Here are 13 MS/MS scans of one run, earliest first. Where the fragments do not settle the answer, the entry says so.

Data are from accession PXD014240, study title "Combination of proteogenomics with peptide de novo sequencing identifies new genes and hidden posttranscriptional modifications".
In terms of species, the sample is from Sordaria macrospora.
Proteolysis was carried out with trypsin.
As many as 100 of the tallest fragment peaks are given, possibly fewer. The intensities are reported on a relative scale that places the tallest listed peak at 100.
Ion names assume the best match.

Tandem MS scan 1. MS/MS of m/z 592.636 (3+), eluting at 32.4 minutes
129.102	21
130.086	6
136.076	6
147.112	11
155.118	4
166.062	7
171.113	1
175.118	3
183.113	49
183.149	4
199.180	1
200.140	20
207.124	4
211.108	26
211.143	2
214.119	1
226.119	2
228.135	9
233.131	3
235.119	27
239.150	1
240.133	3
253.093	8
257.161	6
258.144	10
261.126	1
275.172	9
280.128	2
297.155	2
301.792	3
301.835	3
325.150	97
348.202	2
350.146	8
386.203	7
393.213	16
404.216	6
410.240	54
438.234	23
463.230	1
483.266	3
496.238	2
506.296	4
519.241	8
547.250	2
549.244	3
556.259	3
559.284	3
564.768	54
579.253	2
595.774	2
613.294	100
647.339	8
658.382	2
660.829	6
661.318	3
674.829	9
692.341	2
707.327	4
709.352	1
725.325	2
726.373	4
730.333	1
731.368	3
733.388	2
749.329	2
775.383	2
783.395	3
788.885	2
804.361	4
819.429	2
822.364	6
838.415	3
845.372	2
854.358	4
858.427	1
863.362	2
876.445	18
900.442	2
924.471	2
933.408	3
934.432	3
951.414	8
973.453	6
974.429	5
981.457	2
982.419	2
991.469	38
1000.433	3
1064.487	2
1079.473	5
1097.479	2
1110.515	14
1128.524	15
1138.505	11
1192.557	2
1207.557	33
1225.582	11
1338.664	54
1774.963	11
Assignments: y1 +K = 147.112, y2 +Q = 275.172, y3 +E = 404.216, y4 +D = 519.241, y5 +K = 647.339, y7 +TQ = 876.445, y8 +D = 991.469, y8++ = 496.238, y9 +H = 1128.524, y9++ = 564.768, y10 +P = 1225.582, y10++ = 613.294, y11 +L = 1338.664, y12++ +I = 726.373, y13++ +N = 783.395, b2 +[Glu->pyro-Glu]-EV = 211.108, b3 +N = 325.150, b4 +I = 438.234, b7++ +LPH = 393.213, y1-H2O = 129.102, y1-NH3 = 130.086, y2-H2O = 257.161, y2-NH3 = 258.144, y3-H2O = 386.203, y7-H2O = 858.427, y8-H2O = 973.453, y9-H2O = 1110.515, y9-NH3++ = 556.259, y10-H2O = 1207.557, y11-H2O++ = 660.829, y11-NH3++ = 661.318, a2 = 183.113, a3 = 297.155, a4 = 410.240, int. LP-CO = 183.149, int. NI-CO = 200.140, int. PH-CO = 207.124, int. LP = 211.143, int. VN = 214.119, int. NI = 228.135, int. PH = 235.119, int. HD = 253.093, int. LPH = 348.202, int. PHD = 350.146, int. LPHD = 463.230, int. PHDTQ = 579.253
Best candidate: [Glu->pyro-Glu]-EVNILPHDTQKDEQK
Est. probability: 0.75
Other contenders: something else, 0.25

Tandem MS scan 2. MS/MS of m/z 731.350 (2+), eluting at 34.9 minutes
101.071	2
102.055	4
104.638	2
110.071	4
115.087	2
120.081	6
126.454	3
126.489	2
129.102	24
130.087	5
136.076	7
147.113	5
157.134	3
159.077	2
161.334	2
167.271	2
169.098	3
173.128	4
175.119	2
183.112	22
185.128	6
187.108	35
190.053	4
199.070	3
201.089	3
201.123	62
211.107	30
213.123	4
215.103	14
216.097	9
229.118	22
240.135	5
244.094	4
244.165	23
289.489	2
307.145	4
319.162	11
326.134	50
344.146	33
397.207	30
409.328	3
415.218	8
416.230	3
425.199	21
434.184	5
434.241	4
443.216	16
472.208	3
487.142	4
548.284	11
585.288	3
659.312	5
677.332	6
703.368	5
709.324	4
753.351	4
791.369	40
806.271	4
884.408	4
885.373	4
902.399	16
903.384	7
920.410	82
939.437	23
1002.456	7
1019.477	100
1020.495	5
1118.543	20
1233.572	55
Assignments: y1 +K = 147.113, y2 +P = 244.165, y3 +W[Trp->Kynurenin] = 434.241, y4 +N = 548.284, y5 +E = 677.332, y6 +N = 791.369, y7 +E = 920.410, y8 +V = 1019.477, y9 +V = 1118.543, y10 +D = 1233.572, b2 +EV = 229.118, b3 +D = 344.146, b4 +V = 443.216, y1-H2O = 129.102, y1-NH3 = 130.087, y3-H2O = 416.230, y5-H2O = 659.312, y7-H2O = 902.399, y7-NH3 = 903.384, y8-NH3 = 1002.456, b2-H2O = 211.107, b3-H2O = 326.134, b4-H2O = 425.199, a1 = 102.055, a2 = 201.123, a4 = 415.218, int. VD-CO = 187.108, int. VD = 215.103, int. EN-CO = 216.097, int. EN = 244.094, int. VENE = 472.208
Best candidate: EVDVVENENW[Trp->Kynurenin]PK
Est. probability: 0.90
Other contenders: none
Chemical formula: C63H96N16O24; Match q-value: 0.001; From protein: APP protein (app, Q50JB7)

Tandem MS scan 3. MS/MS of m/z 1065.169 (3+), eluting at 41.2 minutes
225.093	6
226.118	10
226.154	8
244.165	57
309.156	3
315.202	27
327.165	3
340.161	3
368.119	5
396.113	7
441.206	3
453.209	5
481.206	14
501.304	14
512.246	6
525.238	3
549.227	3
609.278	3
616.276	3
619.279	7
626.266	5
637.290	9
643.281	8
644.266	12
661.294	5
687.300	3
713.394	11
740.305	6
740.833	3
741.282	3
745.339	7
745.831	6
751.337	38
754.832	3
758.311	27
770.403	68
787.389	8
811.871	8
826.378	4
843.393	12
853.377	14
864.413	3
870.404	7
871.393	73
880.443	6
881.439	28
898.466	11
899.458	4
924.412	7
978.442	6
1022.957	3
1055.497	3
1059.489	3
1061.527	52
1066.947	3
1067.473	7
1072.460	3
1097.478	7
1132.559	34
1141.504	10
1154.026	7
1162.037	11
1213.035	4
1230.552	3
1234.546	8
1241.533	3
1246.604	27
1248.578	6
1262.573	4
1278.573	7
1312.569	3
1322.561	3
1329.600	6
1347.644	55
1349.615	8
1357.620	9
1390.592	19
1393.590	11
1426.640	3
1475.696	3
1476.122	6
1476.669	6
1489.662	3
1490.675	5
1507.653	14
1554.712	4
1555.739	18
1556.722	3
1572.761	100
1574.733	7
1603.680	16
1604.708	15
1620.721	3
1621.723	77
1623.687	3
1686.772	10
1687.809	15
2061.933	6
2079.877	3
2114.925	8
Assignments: y2 +PK = 244.165, y3 +A = 315.202, y5 +SV = 501.304, y8 +GPD = 770.403, y9 +Q = 898.466, y10 +Y = 1061.527, y11 +A = 1132.559, y12 +N = 1246.604, y13 +T = 1347.644, y14 +Q = 1475.696, y15 +P = 1572.761, y22++ = 1162.037, b4 = 481.206, b5 +Y = 644.266, b6 +N = 758.311, b7 +I = 871.393, b9 +PE = 1097.478, b10 +H = 1234.546, b11++ +S = 661.294, b14 +SVN = 1621.723, b18 = 2061.933, b25++ = 1390.592, y2-H2O = 226.154, y9-H2O = 880.443, y9-NH3 = 881.439, y15-NH3 = 1555.739, b5-H2O = 626.266, b6-H2O = 740.305, b6-NH3 = 741.282, b7-H2O = 853.377, b13-H2O = 1489.662, b13-NH3 = 1490.675, b13-H2O++ = 745.339, b13-NH3++ = 745.831, b14-NH3 = 1604.708, b18-NH3++ = 1022.957, b19-H2O = 2114.925, a4 = 453.209, a7 = 843.393, parent-NH3+++ = 1059.489, int. PQ = 226.118, int. PQT-H2O = 309.156, int. PQT = 327.165, int. NPQ = 340.161, int. DN[Deamidated]H = 368.119, int. NPQT = 441.206, int. PQTNA = 512.246, int. PEHSSV = 637.290
Best candidate: IDN[Deamidated]HYNIPEHSSVNPQTNAYQGPDSVAPK
Est. probability: 0.90
Other contenders: IDNHYN[Deamidated]IPEHSSVNPQTNAYQGPDSVAPK, 0.05
The peaks do not settle the modification site.
Chemical formula: C138H205N39O49; From protein: Uncharacterized protein (SMACR_05340, A0A8S8ZSR6)

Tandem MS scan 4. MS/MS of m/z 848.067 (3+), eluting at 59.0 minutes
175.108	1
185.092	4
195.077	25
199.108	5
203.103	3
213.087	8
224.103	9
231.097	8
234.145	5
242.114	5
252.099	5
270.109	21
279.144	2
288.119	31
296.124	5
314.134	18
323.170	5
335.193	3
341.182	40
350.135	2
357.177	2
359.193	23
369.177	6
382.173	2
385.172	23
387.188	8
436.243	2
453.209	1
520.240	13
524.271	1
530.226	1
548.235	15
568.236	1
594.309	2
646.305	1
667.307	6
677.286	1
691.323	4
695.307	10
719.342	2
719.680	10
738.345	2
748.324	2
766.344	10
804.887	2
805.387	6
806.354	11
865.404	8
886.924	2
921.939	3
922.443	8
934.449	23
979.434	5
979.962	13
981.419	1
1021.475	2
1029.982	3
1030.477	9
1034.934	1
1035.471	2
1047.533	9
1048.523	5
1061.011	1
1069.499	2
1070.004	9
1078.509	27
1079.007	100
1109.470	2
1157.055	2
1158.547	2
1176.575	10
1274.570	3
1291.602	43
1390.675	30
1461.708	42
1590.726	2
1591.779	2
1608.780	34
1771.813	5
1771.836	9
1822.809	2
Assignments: y2 +SK = 234.145, y3 +T = 335.193, y4 +T = 436.243, y6 +GT = 594.309, y7 +D[Dehydrated] = 691.323, y8 +D = 806.354, y9 +K = 934.449, y10 +I = 1047.533, y10++ = 524.271, y11 +E = 1176.575, y12 +D = 1291.602, y12++ = 646.305, y13 +V = 1390.675, y14 +A = 1461.708, y15 +F = 1608.780, y15++ = 804.887, y16 +Y = 1771.836, y17++ +A = 921.939, y19++ +TD = 1029.982, y20++ +P = 1078.509, b2 +ET = 231.097, b3 +G = 288.119, b4 +V = 387.188, y12-NH3 = 1274.570, y19-NH3++ = 1021.475, y20-H2O++ = 1069.499, b2-H2O = 213.087, b3-H2O = 270.109, b4-H2O = 369.177, b15-H2O = 1590.726, a2 = 203.103, a4 = 359.193, int. PT = 199.108, int. PTD-H2O = 296.124, int. PTD = 314.134, int. DAY = 350.135, int. AYF = 382.173, int. PTDA = 385.172, int. PTDAY = 548.235, int. PTDAYF = 695.307
Best candidate: ETGVPTDAYFAVDEIKDD[Dehydrated]GTTTSK
Est. probability: 0.80
Other contenders: ETGVPTDAYFAVDEIKD[Dehydrated]DGTTTSK, 0.05
The peaks do not settle the modification site.
From protein: MPN domain-containing protein (SMACR_02307, A0A8S9A0N4)

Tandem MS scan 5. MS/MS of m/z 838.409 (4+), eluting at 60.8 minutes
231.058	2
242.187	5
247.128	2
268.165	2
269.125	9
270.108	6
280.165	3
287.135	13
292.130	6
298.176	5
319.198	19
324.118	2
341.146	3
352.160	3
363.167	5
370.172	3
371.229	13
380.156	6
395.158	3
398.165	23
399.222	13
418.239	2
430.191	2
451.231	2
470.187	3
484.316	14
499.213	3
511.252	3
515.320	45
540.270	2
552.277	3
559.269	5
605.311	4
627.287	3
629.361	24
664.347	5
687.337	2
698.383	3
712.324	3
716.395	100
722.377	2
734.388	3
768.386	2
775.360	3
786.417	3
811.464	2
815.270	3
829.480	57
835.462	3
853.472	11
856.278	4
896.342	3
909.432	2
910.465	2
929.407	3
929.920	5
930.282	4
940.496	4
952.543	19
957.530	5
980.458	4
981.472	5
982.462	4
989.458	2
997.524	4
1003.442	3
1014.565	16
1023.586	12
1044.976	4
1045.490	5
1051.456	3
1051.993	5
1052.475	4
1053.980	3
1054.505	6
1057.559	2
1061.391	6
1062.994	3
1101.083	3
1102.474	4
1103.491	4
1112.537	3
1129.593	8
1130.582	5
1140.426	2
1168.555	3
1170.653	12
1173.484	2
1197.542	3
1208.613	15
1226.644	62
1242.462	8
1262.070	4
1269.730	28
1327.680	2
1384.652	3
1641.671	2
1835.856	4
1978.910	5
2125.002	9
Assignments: y3 +TAK = 319.198, y5 +PV = 515.320, y6 +N = 629.361, y7 +S = 716.395, y8 +L = 829.480, y9 +Q = 957.530, y10 +G = 1014.565, y11 +D = 1129.593, y12 +P = 1226.644, y13 +T = 1327.680, y13++ = 664.347, b2 +IK = 242.187, b3 +E = 371.229, b4 +L = 484.316, b8 = 853.472, b9 +V = 952.543, b10 +A = 1023.586, b11 +F = 1170.653, b12 +V = 1269.730, b15 +C[Glutathione]SA = 1835.856, b18 +STT = 2125.002, b18++ = 1062.994, b21++ +PDG = 1197.542, y7-H2O = 698.383, y8-H2O = 811.464, y9-NH3 = 940.496, y10-NH3 = 997.524, y11-NH3 = 1112.537, y12-H2O = 1208.613, y12-NH3++ = 605.311, b8-H2O = 835.462, b8-H2O++ = 418.239, b15-H2O++ = 909.432, b18-H2O++ = 1053.980, b18-NH3++ = 1054.505, int. PNG = 269.125, int. PDG = 270.108, int. PVT-H2O = 280.165, int. PVT = 298.176, int. PNGT = 370.172, int. PDGQ = 398.165, int. PDGQL = 511.252
Best candidate: IKELPNGTVAFVC[Glutathione]SASTTPDGQLSNPVTAK
Est. probability: 0.80
Other contenders: something else, 0.20

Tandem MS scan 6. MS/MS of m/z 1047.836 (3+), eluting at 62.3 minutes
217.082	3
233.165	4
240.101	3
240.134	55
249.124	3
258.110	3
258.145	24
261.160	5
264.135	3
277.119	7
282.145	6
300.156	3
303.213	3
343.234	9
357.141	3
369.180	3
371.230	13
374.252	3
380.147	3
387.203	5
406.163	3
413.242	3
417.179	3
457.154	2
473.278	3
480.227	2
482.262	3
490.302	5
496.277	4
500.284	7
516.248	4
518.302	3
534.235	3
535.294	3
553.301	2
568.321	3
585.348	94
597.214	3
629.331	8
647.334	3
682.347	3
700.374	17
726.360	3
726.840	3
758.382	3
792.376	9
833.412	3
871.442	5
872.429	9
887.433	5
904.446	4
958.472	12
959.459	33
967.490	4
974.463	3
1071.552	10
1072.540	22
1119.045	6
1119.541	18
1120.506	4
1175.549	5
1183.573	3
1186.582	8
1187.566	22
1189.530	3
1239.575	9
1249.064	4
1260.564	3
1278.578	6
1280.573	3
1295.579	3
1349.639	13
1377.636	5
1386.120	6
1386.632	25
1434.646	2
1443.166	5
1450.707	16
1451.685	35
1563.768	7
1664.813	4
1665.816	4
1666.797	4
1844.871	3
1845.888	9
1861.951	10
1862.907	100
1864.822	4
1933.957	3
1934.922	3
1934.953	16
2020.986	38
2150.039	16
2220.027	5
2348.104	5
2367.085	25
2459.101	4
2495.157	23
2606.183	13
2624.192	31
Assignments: y2 +KR = 303.213, y3 +A = 374.252, y5 +PN = 585.348, y6 +D = 700.374, y8 +GN = 871.442, y9 +S = 958.472, y10 +I = 1071.552, y11 +D = 1186.582, y12 +Y = 1349.639, y13 +T = 1450.707, y14 +I = 1563.768, y15 +T = 1664.813, y17 +PT = 1862.907, y18 +A = 1933.957, y18++ = 967.490, y19 +S = 2020.986, y20 +E = 2150.039, y21++ +S = 1119.045, y22++ +E = 1183.573, b3 +GTV = 258.145, b4 +I = 371.230, b5 +F = 518.302, b6 +E = 647.334, b8 +QE = 904.446, b10 +SE = 1120.506, b12 +SA = 1278.578, y5-NH3 = 568.321, y17-NH3 = 1845.888, y21-NH3 = 2220.027, y22-H2O = 2348.104, y24-NH3 = 2606.183, b3-H2O = 240.134, b5-H2O = 500.284, b6-H2O = 629.331, b7-NH3 = 758.382, b9-NH3 = 974.463, b11-H2O = 1189.530, b12-H2O = 1260.564, a4 = 343.234, a5 = 490.302, int. ES = 217.082, int. IF-CO = 233.165, int. FE-CO = 249.124, int. EQ = 258.110, int. IF = 261.160, int. FE = 277.119, int. PTT-H2O = 282.145, int. PTT = 300.156, int. TYD = 380.147, int. PTTI = 413.242, y21++ M+1 = 1119.541, y15 M+1 = 1665.816, y18 M+1 = 1934.953
Best candidate: GTVIFEQESESAPTTITYDISGNDPNAKR picked at isotope +1
Est. probability: 0.60
Other contenders: GTVIFEQESESAPTTITYDISGN[Deamidated]DPNAKR, 0.25; something else, 0.15
From protein: Superoxide dismutase [Cu-Zn] (SMACR_05035, A0A8S9A5J0)

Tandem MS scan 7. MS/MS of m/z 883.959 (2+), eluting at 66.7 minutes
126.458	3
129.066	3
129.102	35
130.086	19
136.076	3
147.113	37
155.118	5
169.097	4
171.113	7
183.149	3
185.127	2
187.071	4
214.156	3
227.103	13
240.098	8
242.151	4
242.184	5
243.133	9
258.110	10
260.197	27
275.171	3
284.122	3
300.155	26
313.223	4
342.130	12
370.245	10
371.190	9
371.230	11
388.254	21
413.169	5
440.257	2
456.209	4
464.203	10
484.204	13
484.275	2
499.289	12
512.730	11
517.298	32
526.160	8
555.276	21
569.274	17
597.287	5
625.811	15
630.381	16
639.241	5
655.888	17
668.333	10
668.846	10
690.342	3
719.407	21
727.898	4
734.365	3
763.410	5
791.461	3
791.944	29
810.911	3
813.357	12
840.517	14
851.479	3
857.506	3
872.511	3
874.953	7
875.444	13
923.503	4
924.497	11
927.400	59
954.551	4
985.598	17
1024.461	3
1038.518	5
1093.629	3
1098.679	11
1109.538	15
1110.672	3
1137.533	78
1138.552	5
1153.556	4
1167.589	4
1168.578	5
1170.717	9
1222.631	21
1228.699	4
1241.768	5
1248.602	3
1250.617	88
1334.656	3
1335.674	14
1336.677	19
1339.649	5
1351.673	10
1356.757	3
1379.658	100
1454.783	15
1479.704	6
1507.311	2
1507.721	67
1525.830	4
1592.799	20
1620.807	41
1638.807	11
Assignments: y1 +K = 147.113, y2 +L = 260.197, y3 +Q = 388.254, y4 +E = 517.298, y5 +I = 630.381, y7 +PI = 840.517, y8 +N = 954.551, y9 +R = 1110.672, y11++ +SI = 655.888, b7 = 813.357, b8 +N = 927.400, b8++ = 464.203, b9 +P = 1024.461, b9++ = 512.730, b10 +I = 1137.533, b10++ = 569.274, b11 +I = 1250.617, b11++ = 625.811, b12 +E = 1379.658, b12++ = 690.342, b13 +Q = 1507.721, b14 +L = 1620.807, b14++ = 810.911, y1-H2O = 129.102, y1-NH3 = 130.086, y2-H2O = 242.184, y3-H2O = 370.245, y3-NH3 = 371.230, y4-H2O = 499.289, y9-NH3 = 1093.629, b5-H2O = 526.160, b6-H2O = 639.241, a10 = 1109.538, a11 = 1222.631, a12 = 1351.673, a14 = 1592.799, parent-H2O++ = 874.953, parent-NH3++ = 875.444, int. QL-CO = 214.156, int. PE = 227.103, int. EQ-H2O = 240.098, int. QL = 242.151, int. IE = 243.133, int. EQ = 258.110, int. IEQ = 371.190, int. IIEQ = 484.275
Best candidate: C[Pyro-carbamidomethyl]SPESIRNPIIEQLK
Est. probability: 0.70
Other contenders: something else, 0.30

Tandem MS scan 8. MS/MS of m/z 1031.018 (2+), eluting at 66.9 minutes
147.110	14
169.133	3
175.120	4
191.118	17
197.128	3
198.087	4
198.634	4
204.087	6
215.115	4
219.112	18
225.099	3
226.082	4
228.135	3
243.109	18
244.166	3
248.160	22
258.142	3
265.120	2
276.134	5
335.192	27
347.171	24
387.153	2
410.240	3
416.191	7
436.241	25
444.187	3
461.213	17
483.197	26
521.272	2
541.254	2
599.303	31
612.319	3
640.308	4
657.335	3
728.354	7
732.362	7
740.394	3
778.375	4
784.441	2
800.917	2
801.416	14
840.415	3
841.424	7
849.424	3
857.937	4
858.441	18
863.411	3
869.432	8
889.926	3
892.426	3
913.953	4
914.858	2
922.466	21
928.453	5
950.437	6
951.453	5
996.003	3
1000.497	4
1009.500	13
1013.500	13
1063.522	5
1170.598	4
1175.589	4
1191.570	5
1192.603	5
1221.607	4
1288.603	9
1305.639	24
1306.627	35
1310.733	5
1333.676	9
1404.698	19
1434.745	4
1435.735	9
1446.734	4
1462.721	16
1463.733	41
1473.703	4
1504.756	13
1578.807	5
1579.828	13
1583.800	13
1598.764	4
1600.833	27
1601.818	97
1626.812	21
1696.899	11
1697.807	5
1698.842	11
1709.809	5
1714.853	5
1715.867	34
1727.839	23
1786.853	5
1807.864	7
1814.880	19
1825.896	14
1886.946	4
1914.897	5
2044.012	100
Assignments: no assignments
Best candidate: no reliable match

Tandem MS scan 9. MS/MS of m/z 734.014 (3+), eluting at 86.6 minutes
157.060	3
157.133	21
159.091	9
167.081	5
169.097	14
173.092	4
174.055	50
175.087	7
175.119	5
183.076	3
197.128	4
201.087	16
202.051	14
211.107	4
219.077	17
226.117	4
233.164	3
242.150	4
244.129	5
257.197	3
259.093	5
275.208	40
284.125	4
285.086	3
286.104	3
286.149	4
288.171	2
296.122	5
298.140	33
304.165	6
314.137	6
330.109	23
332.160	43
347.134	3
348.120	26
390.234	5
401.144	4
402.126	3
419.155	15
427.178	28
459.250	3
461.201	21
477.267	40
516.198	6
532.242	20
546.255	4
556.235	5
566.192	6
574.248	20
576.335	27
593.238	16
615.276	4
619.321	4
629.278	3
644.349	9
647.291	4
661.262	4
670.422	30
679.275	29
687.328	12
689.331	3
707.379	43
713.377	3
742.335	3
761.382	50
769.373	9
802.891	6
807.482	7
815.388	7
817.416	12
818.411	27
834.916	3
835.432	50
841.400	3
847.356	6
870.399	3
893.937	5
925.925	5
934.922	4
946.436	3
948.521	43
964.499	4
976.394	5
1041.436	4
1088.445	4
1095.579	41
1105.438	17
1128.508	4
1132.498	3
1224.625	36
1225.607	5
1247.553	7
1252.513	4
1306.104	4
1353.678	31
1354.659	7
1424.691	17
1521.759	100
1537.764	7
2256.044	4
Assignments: y2 +KK = 275.208, y3 +D = 390.234, y4 +S = 477.267, y5 +V = 576.335, y6 +M = 707.379, y7 +Q = 835.432, y8 +I = 948.521, y9 +F = 1095.579, y10 +E = 1224.625, y11 +E = 1353.678, y12 +A = 1424.691, y13 +P = 1521.759, y13++ = 761.382, y14++ +M[Oxidation] = 834.916, b2 +LW[Dioxidation] = 332.160, b3 +E = 461.201, b4 +A = 532.242, b5 +M[Oxidation] = 679.275, b7 +PA = 847.356, b8 +E = 976.394, b9 +E = 1105.438, b10 +F = 1252.513, y2-H2O = 257.197, y4-H2O = 459.250, y7-H2O = 817.416, y7-NH3 = 818.411, y16-H2O++ = 925.925, b5-CH4SO = 615.276, b5-H2O = 661.262, a2 = 304.165, int. PA = 169.097, int. EA-CO = 173.092, int. EA-H2O = 183.076, int. EA = 201.087, int. IQ = 242.150, int. DK = 244.129, int. EE = 259.093, int. PAE = 298.140, int. W[Dioxidation]E-H2O = 330.109, int. W[Dioxidation]E = 348.120, int. W[Dioxidation]EA-H2O = 401.144, int. W[Dioxidation]EA = 419.155, int. W[Dioxidation]EAM[Oxidation] = 566.192, int. PAEEF = 574.248, imm W = 159.091
Best candidate: LW[Dioxidation]EAM[Oxidation]PAEEFIQMVSDKK
Est. probability: 0.90
Other contenders: none
Chemical formula: C97H150N22O32S2; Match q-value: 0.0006

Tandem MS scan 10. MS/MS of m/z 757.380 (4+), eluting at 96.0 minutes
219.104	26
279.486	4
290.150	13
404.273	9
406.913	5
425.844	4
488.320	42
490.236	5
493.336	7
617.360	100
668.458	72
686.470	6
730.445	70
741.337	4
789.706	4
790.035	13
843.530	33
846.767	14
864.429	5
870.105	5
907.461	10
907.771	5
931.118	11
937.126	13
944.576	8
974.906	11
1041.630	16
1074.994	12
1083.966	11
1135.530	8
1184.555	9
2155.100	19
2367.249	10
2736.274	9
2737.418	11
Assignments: y4 = 488.320, y5 +E = 617.360, y6 +I = 730.445, y7 +I = 843.530, y8 +T = 944.576, y9 +P = 1041.630, y24+++ = 870.105, b3 +AFA = 290.150, b21-NH3++ = 1083.966, b26-NH3 = 2736.274
Best candidate: AFAEAGLPDGVIQYFHSGSPTIIETIVR with a calcium ion in place of two protons (+37.947 Da) (unlocalised)
Est. probability: 0.40
Other contenders: something else, 0.60

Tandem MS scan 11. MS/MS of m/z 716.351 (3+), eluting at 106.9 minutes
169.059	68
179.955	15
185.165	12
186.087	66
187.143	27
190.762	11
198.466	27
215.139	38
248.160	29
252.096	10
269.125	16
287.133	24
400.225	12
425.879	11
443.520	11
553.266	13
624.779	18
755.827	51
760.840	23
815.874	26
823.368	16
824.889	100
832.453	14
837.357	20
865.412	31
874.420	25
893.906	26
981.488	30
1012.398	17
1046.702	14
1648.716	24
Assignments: y2 +TK = 248.160, y13++ = 824.889, y14++ +V = 874.420, y16++ +TL = 981.488, b2 +GQ = 186.087, b3 +T = 287.133, b4 +L = 400.225, y13-H2O++ = 815.874, y14-H2O++ = 865.412, b2-NH3 = 169.059, b3-H2O = 269.125, int. TL-CO = 187.143, int. TL = 215.139
Best candidate: GQTLVPAELWDFDYLITK with a calcium ion in place of two protons (+37.947 Da); the site is not settled
Est. probability: 0.40
Other contenders: something else, 0.60

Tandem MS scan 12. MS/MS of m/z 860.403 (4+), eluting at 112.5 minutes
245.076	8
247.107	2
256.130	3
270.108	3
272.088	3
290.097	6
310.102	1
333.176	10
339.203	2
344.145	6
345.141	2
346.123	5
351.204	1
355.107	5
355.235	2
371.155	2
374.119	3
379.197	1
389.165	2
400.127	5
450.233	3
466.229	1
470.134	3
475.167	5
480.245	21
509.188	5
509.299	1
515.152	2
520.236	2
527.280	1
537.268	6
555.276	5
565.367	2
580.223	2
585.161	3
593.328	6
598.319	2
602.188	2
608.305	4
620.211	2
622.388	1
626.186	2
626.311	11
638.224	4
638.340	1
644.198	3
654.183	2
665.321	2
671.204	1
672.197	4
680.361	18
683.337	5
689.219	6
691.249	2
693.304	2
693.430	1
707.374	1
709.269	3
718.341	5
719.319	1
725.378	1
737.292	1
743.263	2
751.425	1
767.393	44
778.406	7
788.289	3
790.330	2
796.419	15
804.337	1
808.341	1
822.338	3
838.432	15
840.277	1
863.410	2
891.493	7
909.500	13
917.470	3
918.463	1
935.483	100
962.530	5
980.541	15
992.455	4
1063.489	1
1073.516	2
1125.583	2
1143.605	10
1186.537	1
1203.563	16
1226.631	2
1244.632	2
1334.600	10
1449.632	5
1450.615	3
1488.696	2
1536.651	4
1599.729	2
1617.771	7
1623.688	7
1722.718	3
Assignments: y3 +DAK = 333.176, y4 +F = 480.245, y5 +I = 593.328, y6 +S = 680.361, y7 +S = 767.393, y8 +A = 838.432, y9 +P = 935.483, y12 +N[Ammonia-loss]GN = 1203.563, y13 +M = 1334.600, y14 +D = 1449.632, y15 +S = 1536.651, y16 +S = 1623.688, b4 = 345.141, b6 +PL = 555.276, b7 +A = 626.311, b8 +G = 683.337, b9 +I = 796.419, b10 +L = 909.500, b11 +A = 980.541, b12 +Y = 1143.605, b16 = 1617.771, y9-H2O = 917.470, y9-NH3 = 918.463, y12-NH3 = 1186.537, b3-H2O = 270.108, b6-H2O = 537.268, b7-H2O = 608.305, b8-H2O = 665.321, b9-H2O = 778.406, b10-H2O = 891.493, b11-H2O = 962.530, b12-H2O = 1125.583, b13-H2O = 1226.631, a6 = 527.280, a7 = 598.319, int. ED = 245.076, int. PAS = 256.130, int. SSD-H2O = 272.088, int. SSD = 290.097, int. GPLA = 339.203, int. DEV = 344.145, int. TED = 346.123, int. LAGI = 355.235, int. SEGP = 371.155, int. EDE = 374.119, int. VSSD = 389.165, int. MN[Ammonia-loss]GN = 400.127, int. TEDE = 475.167, int. YTED = 509.188, int. PLAGIL = 565.367
Best candidate: ASEGPLAGILAYTEDEVVSSDMN[Ammonia-loss]GNPASSIFDAK
Est. probability: 0.35
Other contenders: ASEGPLAGILAYTEDEVVSSDMNGN[Ammonia-loss]PASSIFDAK, 0.35; something else, 0.30
The peaks do not settle the modification site.

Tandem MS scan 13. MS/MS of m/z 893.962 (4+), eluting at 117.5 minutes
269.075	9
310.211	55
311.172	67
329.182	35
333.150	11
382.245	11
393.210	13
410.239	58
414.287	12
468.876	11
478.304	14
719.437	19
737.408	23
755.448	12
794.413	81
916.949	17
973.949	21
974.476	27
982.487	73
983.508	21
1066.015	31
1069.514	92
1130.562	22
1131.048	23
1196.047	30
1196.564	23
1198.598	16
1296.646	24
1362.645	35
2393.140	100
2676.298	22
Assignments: y6 = 737.408, y7 +G = 794.413, y9 +ST = 982.487, y10 +S = 1069.514, y12 +VQ = 1296.646, y18++ = 973.949, y20++ +AI = 1066.015, y21++ +E = 1130.562, y22++ +M = 1196.047, b3 +IQS = 329.182, b3-H2O = 311.172, b4-H2O = 410.239, b7-H2O = 719.437, int. VPL = 310.211
Best candidate: IQSVPLVIGQFMEAIDQNTGIVQSSTGSNYVVR + a sodium ion in place of a proton (+21.982 Da) (site open)
Est. probability: 0.40
Other contenders: something else, 0.60